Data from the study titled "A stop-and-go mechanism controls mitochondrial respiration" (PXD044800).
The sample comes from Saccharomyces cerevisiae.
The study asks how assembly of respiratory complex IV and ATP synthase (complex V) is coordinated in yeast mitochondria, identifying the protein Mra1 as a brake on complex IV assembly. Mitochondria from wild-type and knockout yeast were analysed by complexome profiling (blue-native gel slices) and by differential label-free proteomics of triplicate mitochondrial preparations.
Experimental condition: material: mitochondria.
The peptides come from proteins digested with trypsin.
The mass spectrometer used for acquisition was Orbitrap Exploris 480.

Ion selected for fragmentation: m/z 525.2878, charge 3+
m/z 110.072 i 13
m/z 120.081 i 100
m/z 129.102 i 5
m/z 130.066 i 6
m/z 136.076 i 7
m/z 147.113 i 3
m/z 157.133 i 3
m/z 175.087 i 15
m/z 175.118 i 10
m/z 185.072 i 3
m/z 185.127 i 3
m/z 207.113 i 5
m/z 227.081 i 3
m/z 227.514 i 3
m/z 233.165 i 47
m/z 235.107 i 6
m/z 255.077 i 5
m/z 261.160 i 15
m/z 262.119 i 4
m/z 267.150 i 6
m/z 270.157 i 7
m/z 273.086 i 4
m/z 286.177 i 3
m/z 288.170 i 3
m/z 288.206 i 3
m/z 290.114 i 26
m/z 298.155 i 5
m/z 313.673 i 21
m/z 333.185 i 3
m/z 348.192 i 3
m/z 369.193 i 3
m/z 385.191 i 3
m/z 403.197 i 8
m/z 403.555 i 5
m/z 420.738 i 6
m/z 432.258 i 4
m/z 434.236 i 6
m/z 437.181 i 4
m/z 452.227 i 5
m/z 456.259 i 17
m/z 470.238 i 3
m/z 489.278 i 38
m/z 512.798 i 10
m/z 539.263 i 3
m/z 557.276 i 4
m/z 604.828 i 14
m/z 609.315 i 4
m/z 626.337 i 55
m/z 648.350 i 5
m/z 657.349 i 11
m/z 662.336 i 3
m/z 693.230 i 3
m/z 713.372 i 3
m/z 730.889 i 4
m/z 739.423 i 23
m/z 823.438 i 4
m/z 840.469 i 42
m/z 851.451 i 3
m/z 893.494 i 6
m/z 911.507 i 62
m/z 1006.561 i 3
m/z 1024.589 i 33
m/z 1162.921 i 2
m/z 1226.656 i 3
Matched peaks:
mz,ion
175.118,y1+ +R
288.206,y2+ +I
432.258,y4+ +GS
489.278,y5+ +G
626.337,y6+ +H
313.673,y6++
739.423,y7+ +I
840.469,y8+ +T
420.738,y8++
911.507,y9+ +A
456.259,y9++
1024.589,y10+ +L
512.798,y10++
1226.656,y11+ +W[+15.9949]
657.349,y12++ +S
730.889,y13++ +F
261.160,b2+ +IF
348.192,b3+ +S
609.315,y6-NH3+
823.438,y8-NH3+
893.494,y9-H2O+
604.828,y11-H2O++
648.350,y12-H2O++
233.165,a2+
157.133,int. LA-CO
185.127,int. LA
207.113,int. FS-CO
235.107,int. FS
262.119,int. SW[+15.9949]-CO
286.177,int. LAT
290.114,int. SW[+15.9949]
403.197,int. SW[+15.9949]L
437.181,int. FSW[+15.9949]
110.072,H immonium
120.081,F immonium
Best candidate: IFSW[+15.9949]LATIHGGSIR (fairly confident, 90%)
Modifications: oxidation on W4
Elemental formula: C73H112N20O19
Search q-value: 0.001
Protein match: Cytochrome c oxidase subunit 1 (COX1, P00401)
Taxon: Saccharomyces cerevisiae
Order not shown by the fragments: G11-S12